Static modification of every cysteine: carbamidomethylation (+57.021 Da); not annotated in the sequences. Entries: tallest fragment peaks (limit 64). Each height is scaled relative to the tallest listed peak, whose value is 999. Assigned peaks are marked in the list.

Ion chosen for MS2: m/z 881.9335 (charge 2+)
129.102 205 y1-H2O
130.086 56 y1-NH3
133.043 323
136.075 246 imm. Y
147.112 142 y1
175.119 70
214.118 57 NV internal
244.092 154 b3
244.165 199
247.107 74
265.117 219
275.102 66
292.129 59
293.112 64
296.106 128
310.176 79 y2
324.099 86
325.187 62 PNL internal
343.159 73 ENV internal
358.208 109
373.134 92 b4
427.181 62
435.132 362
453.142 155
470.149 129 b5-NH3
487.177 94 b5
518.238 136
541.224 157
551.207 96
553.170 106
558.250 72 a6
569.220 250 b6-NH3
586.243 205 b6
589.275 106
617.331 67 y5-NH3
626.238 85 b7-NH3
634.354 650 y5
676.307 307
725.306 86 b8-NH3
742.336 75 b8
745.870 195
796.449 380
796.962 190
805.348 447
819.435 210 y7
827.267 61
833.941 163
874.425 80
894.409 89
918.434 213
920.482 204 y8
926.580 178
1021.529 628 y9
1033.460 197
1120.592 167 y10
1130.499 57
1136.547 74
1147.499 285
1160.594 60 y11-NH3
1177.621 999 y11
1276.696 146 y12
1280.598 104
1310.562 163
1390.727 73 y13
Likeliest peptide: GGEENVGVTTGQPNLYK
Estimated probability: 0.99
Next best: none in contention
Elemental formula: C75H119N21O28
Precursor mass error: -0.5 ppm
Share of listed intensity explained: 48%
Bonds covered: 11 of 16
Protein: protein-synthesizing GTPase (100123987, A0A7M7G8F3)
Order taken from the database: G1-E3, G11-Q12, P13-L15

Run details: The origin of the sample is Nasonia vitripennis. Protease: trypsin. Measured on Q Exactive HF.